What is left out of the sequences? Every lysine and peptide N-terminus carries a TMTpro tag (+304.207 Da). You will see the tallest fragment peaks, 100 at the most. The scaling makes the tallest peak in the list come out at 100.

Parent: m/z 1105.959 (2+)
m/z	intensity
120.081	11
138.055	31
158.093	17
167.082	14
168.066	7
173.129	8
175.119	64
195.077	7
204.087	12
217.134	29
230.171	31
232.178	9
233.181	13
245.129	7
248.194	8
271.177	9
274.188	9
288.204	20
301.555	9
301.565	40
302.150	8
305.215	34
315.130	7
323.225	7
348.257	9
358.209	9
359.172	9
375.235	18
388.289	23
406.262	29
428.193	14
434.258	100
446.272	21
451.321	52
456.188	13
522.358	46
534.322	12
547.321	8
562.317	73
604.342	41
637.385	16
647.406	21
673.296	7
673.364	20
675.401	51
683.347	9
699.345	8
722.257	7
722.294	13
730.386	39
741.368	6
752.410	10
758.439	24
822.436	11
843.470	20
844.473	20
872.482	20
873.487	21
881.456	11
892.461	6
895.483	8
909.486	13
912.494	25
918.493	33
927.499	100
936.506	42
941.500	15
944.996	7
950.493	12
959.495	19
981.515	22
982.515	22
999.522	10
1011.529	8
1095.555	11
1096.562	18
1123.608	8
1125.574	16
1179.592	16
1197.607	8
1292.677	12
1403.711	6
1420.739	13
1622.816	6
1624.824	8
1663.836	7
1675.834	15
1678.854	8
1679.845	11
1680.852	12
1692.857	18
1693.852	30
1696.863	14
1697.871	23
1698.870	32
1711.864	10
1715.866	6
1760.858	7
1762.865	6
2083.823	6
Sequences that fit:
  EQLM(+15.99)NS(+79.97)S(+79.97)LGS(+79.97)GTASLR (prob. 95%)
Modified residues: oxidation on M4, phosphorylation on S6, phosphorylation on S7 and phosphorylation on S10
Elemental formula: C74[13C]7H143N22[15N]2O39P3S
Bonds covered: 10 of 15
Neutral mass: 2209.903 Da
Matched peaks: y(1) at 175.119, y(2) at 288.204, y(3) at 375.235, y(4) at 446.272, y(5) at 547.321, y(6) at 604.342, b(1) at 434.258, b(2) at 562.317, b(3) at 675.401, b(4) at 822.436, y(1)-NH3 at 158.093, y(2)-NH3 at 271.177, y(3)-NH3 at 358.209, y(7)-H3PO4 at 673.364, y(8)-H3PO4 at 730.386, y(9)-H3PO4 at 843.470, b(4)-CH4SO at 758.439, b(5)-CH4SO at 872.482, a(1) at 406.262, a(2) at 534.322, a(3) at 647.406, tag ion at 305.215, y(9)-H3PO4 isotope at 844.473, b(5)-CH4SO isotope at 873.487

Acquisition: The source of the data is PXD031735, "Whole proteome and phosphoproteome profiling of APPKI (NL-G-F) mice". The sample is from Mus musculus. Recorded for this sample: material: brain. Digest: trypsin. These are HCD spectra acquired on Q Exactive HF.